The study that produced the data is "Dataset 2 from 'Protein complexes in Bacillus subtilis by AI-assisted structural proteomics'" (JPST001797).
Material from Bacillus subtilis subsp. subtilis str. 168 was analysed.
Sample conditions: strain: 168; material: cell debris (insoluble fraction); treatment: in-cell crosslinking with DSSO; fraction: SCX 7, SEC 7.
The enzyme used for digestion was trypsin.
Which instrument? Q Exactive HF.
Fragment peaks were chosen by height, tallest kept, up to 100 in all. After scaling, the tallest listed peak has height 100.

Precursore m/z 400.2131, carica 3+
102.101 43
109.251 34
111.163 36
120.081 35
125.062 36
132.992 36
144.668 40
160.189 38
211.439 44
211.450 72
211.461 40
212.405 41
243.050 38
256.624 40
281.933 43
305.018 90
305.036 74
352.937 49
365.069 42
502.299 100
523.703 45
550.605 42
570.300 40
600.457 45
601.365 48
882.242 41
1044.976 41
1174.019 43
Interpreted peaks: 502.299 y4, 601.365 y5
Peptide candidates:
1. M[+15.9949]AEHIVDLVR (0.60)
Observed mass: 1197.617 Da